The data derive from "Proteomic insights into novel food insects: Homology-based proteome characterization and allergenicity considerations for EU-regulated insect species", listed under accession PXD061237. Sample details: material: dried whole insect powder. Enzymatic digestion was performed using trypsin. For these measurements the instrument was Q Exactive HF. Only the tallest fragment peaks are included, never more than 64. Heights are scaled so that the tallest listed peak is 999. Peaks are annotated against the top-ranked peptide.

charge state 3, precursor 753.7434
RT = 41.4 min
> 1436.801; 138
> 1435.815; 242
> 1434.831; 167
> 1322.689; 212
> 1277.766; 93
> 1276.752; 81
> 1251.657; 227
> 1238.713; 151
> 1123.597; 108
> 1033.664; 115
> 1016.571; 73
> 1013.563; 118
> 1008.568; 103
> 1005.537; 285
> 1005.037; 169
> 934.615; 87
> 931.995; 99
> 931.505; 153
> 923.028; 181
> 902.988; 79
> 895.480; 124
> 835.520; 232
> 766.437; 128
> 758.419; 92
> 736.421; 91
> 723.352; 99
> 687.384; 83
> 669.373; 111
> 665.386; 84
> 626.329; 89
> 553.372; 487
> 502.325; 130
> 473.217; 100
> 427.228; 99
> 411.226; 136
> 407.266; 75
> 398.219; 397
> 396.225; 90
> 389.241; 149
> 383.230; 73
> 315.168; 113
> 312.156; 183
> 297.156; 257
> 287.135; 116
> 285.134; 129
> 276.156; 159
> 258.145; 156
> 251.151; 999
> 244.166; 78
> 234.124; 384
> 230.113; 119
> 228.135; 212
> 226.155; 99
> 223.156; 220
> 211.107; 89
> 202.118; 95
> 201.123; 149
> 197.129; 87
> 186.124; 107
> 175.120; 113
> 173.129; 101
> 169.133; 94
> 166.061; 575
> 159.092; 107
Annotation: {"276.156": "y2", "389.241": "y3", "502.325": "y4", "665.386": "y5", "766.437": "y6", "895.480": "y7", "1123.597": "y9", "1322.689": "y12", "902.988": "y17++", "931.505": "y18++", "1005.037": "y19++", "251.151": "b2", "398.219": "b3", "1008.568": "b10", "1251.657": "b13", "626.329": "b13++", "258.145": "y2-H2O", "223.156": "a2", "1005.537": "y19++ isotope"}
Suggested sequence: IHFGPSGKLAGADIETYLLEK (0.99)
Molecular formula: C104H163N25O31
Precursor error: +6.1 ppm
Intensity explained: 38%
Bond coverage: 13 of 20
Residues whose order the peaks leave open: I1-H2, P5-L9, G11-A12, E20-K21